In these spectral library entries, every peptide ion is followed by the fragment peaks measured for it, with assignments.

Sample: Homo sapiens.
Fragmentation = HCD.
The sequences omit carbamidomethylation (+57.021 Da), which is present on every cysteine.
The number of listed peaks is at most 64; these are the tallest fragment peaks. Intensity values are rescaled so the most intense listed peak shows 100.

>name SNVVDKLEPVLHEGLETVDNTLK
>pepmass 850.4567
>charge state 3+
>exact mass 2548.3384
Peak m/z | relative abundance | assignment
:--- | :--- | :---
110.072 | 56 | immonium H
120.081 | 9 | 
129.102 | 34 | y1-18
130.086 | 9 | y1-17
136.076 | 20 | 
147.113 | 24 | y1
173.129 | 25 | int(TV-28)
197.129 | 11 | int(PV)
200.139 | 26 | 
201.124 | 13 | int(TV)
202.082 | 89 | b2
260.197 | 8 | y2
272.172 | 10 | 
301.151 | 100 | b3
316.149 | 14 | int(TVD)
383.193 | 10 | b4-17
392.684 | 14 | 
400.218 | 12 | b4
475.288 | 33 | y4
515.246 | 10 | b5
559.346 | 12 | 
572.281 | 23 | 
666.368 | 13 | b12(2+)
678.347 | 47 | y12(2+)
682.377 | 12 | 
717.389 | 9 | 
730.891 | 23 | b13(2+)
750.740 | 12 | 
756.425 | 11 | b7
759.399 | 11 | b14(2+)
764.391 | 10 | 
784.362 | 71 | 
790.432 | 29 | y7
832.458 | 10 | 
832.942 | 51 | y15(2+)
866.479 | 11 | 
874.489 | 25 | 
880.467 | 10 | b16(2+)
885.464 | 45 | b8
888.467 | 40 | y16-18(2+)
897.463 | 11 | y16(2+)
919.475 | 10 | y8
922.493 | 9 | 
954.016 | 10 | y17(2+)
954.512 | 29 | 
984.478 | 14 | 
987.571 | 20 | 
1018.060 | 24 | y18(2+)
1032.556 | 11 | y9
1038.037 | 23 | b19(2+)
1043.502 | 9 | 
1075.574 | 45 | y19(2+)
1081.590 | 22 | b10
1089.579 | 64 | y10
1102.601 | 61 | 
1125.108 | 42 | y20(2+)
1145.568 | 10 | 
1147.542 | 9 | 
1194.677 | 43 | b11
1218.627 | 69 | y11
1302.724 | 12 | 
1355.682 | 22 | y12
1664.889 | 10 | y15
2130.548 | 9 | 
Confidence: 99%

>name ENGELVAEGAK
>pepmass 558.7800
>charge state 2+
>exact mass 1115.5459
Peak m/z | relative abundance | assignment
:--- | :--- | :---
129.066 | 6 | int(GA)
129.102 | 27 | y1-18
130.086 | 7 | y1-17
145.097 | 10 | 
147.112 | 15 | y1
173.092 | 9 | int(AE-28)
173.128 | 7 | 
181.060 | 5 | 
187.071 | 20 | int(GE)
199.071 | 8 | 
201.086 | 4 | int(AE)
201.122 | 5 | y2-17
209.055 | 7 | 
218.149 | 5 | y2
226.081 | 30 | b2-18
227.064 | 5 | b2-17
238.081 | 5 | 
240.133 | 6 | 
244.092 | 7 | b2
254.148 | 5 | 
256.128 | 6 | 
258.107 | 8 | int(AEG)
258.144 | 5 | y3-17
266.076 | 8 | 
275.170 | 39 | y3
282.072 | 4 | 
283.102 | 18 | b3-18
284.083 | 5 | 
300.081 | 4 | 
300.154 | 8 | int(GEL)
301.113 | 6 | b3
301.150 | 4 | 
321.117 | 6 | 
327.165 | 8 | 
329.144 | 7 | int(AEGA)
349.113 | 13 | 
367.123 | 17 | 
384.150 | 7 | 
385.135 | 4 | 
386.200 | 7 | y4-18
394.134 | 7 | 
395.118 | 29 | 
404.212 | 21 | y4
412.145 | 30 | b4-18
462.195 | 13 | 
475.249 | 100 | y5
479.225 | 4 | 
508.205 | 6 | 
525.229 | 9 | b5-18
543.277 | 13 | 
574.317 | 90 | y6
647.992 | 7 | 
648.329 | 10 | 
648.664 | 4 | 
653.996 | 8 | 
673.351 | 5 | 
687.021 | 5 | 
687.403 | 76 | y7
687.683 | 6 | 
720.364 | 6 | 
721.379 | 5 | 
729.893 | 9 | 
816.444 | 12 | y8
873.463 | 34 | y9
Confidence: 99%

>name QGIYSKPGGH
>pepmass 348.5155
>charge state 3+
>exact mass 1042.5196
Peak m/z | relative abundance | assignment
:--- | :--- | :---
110.072 | 21 | immonium H
116.071 | 2 | 
119.050 | 8 | 
129.103 | 91 | 
130.087 | 16 | 
136.077 | 100 | immonium Y
140.083 | 7 | 
141.067 | 2 | 
143.119 | 9 | int(GI-28)
147.114 | 12 | 
149.024 | 2 | 
156.078 | 45 | y1
168.064 | 2 | 
168.078 | 48 | b2-18
169.062 | 11 | b2-17
171.114 | 6 | int(GI)
175.121 | 2 | 
178.087 | 2 | 
181.099 | 3 | 
184.092 | 2 | y4(2+)
186.047 | 3 | 
195.089 | 6 | y2-18
198.125 | 9 | int(SK-18)
199.109 | 6 | 
205.101 | 2 | 
207.114 | 2 | 
212.104 | 3 | int(PGG)
213.100 | 18 | y2
216.136 | 22 | int(SK)
223.109 | 6 | int(YS-28)
226.120 | 2 | 
230.115 | 10 | 
232.141 | 2 | 
234.146 | 29 | 
244.131 | 2 | 
245.981 | 2 | 
249.162 | 2 | 
251.104 | 3 | int(YS)
254.152 | 14 | 
270.121 | 18 | y3
272.984 | 7 | 
280.106 | 9 | 
281.162 | 32 | b3-18
284.012 | 16 | 
306.993 | 2 | 
313.029 | 2 | 
321.170 | 7 | 
339.189 | 3 | b6(2+)
361.191 | 2 | 
367.175 | 74 | y4
379.202 | 3 | b7-17(2+)
397.210 | 19 | 
416.232 | 10 | 
444.229 | 10 | b4-18
461.259 | 2 | 
495.272 | 6 | y5
503.264 | 2 | 
507.145 | 2 | 
513.246 | 14 | 
531.276 | 2 | 
566.305 | 2 | 
567.314 | 2 | 
582.303 | 8 | y6
745.376 | 2 | y7
Confidence: 99%

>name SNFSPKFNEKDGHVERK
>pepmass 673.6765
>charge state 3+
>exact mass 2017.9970
Peak m/z | relative abundance | assignment
:--- | :--- | :---
110.072 | 7 | immonium H
120.081 | 42 | immonium F
129.103 | 69 | y1-18
136.076 | 11 | 
157.062 | 25 | 
157.098 | 6 | int(SP-28)
174.089 | 6 | a2
175.121 | 30 | 
185.057 | 8 | b2-17
185.093 | 10 | int(SP)
189.088 | 7 | 
197.129 | 11 | 
202.084 | 100 | b2
207.114 | 6 | 
226.156 | 43 | int(PK)
232.142 | 10 | 
233.165 | 9 | 
247.747 | 6 | 
261.160 | 8 | 
295.178 | 7 | 
303.215 | 16 | y2
304.130 | 7 | 
331.141 | 7 | b3-18
332.131 | 6 | b3-17
341.148 | 12 | 
349.154 | 34 | b3
363.208 | 29 | y6(2+)
403.233 | 10 | 
414.179 | 11 | 
421.224 | 7 | 
432.259 | 10 | y3
450.132 | 7 | 
531.328 | 32 | y4
532.323 | 10 | 
549.295 | 9 | y9(2+)
589.299 | 15 | 
597.313 | 33 | y10-18(2+)
599.390 | 11 | 
616.311 | 10 | int(PKFNE)
631.322 | 7 | 
668.006 | 14 | precursor-17(3+)
671.331 | 10 | y11-17(2+)
679.851 | 9 | y11(2+)
680.349 | 26 | 
712.341 | 11 | 
717.356 | 10 | 
725.409 | 87 | y6
728.874 | 11 | 
743.895 | 8 | y12(2+)
744.397 | 26 | 
747.350 | 8 | 
792.420 | 52 | y13(2+)
835.932 | 14 | y14(2+)
836.442 | 27 | 
840.441 | 52 | y7
841.431 | 16 | 
854.937 | 9 | 
859.421 | 20 | 
900.463 | 9 | y15-18(2+)
909.480 | 13 | y15(2+)
968.543 | 15 | y8
1087.556 | 14 | 
1358.685 | 10 | y11
1398.760 | 8 | 
Confidence: 99%